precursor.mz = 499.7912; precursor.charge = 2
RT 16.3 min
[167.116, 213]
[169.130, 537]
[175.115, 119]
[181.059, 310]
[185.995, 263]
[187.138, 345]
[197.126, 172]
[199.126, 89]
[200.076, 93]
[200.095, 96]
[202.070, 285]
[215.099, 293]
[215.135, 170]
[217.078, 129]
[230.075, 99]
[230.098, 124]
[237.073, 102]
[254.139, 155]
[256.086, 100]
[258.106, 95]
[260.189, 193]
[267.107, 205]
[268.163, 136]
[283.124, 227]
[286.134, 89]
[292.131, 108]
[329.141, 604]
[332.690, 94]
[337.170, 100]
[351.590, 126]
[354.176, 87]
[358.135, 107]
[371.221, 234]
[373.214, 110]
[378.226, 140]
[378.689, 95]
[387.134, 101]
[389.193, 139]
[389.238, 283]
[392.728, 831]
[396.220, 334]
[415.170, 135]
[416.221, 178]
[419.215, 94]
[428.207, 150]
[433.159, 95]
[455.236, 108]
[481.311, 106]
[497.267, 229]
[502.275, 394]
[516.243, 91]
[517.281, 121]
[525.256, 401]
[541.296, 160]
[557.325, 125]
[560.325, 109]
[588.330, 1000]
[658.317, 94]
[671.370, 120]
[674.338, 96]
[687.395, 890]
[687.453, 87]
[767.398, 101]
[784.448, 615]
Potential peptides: {"LTPVAQELK": "99%"}
Modifications: none | Elemental formula: C45H79N11O14 | Calculated monoisotopic mass: 997.5808 Da | Error: -13.0 ppm | Cleavages seen: 6 of 8 | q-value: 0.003 | Protein: Apolipoprotein A-I (APOA1, P08250) | Protein's organism: Gallus gallus | Measured neutral mass: 997.568 Da | Residues whose order the peaks leave open: L1-T2, L8-K9
Marked peaks: {"588.330": "y5", "687.395": "y6", "392.728": "y7^2", "784.448": "y7", "329.141": "internal AQE", "525.256": "internal PVAQE", "187.138": "a2", "396.220": "internal PVAQ", "389.238": "y3", "371.221": "y3-18", "260.189": "y2", "197.126": "b2-18", "215.135": "b2", "428.207": "internal VAQE", "268.163": "internal PVA", "517.281": "y4"}

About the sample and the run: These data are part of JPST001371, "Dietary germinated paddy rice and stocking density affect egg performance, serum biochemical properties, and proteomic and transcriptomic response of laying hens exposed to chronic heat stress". Biological source: Gallus gallus. Sample details: strain: Hy-line Brown; material: serum; heat stress: chronic cyclic 27-35 °C; method: nanoLC-MS/MS Q-TOF positive mode. The proteins had been digested by trypsin.